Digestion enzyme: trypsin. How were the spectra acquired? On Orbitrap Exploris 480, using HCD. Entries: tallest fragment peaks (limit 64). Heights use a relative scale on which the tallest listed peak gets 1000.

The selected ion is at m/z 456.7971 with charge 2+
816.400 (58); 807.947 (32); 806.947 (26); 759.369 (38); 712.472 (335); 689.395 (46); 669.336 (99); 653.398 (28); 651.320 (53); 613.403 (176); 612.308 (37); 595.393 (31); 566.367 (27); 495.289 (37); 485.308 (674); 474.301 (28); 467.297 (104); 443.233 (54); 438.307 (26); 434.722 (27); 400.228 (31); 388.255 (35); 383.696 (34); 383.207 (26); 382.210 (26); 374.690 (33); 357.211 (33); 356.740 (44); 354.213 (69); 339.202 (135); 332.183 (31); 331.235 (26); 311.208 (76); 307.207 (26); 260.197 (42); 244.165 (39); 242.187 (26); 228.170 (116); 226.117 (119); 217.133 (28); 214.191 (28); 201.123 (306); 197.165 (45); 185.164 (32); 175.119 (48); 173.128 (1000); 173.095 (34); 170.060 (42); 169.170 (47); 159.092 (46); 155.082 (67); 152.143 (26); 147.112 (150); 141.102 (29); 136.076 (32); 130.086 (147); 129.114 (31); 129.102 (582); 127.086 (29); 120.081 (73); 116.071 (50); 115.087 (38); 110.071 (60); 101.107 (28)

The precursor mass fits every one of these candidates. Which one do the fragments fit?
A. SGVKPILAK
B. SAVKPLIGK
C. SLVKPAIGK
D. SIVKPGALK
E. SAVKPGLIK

Best fit: D
The b and y ion matches total 2 for A, 1 for B, 8 for C, 11 for D and 3 for E.

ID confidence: 99%
Peak assignments: Imm-K = 101.11, int(PG-CO) = 127.09, y1-H2O = 129.10, y1-NH3 = 130.09, y1 = 147.11, int(PG) = 155.08, a2 = 173.13, b2 = 201.12, int(PGA) = 226.12, int(VK) = 228.17, y2-H2O = 242.19, y2 = 260.20, y6 2+ = 307.21, y3 = 331.24, int(PGAL) = 339.20, int(KPGA) = 354.21, y7 2+ = 356.74, y4 = 388.26, int(IVKP) = 438.31, y5 = 485.31, y6 = 613.40, b7 = 653.40, y7 = 712.47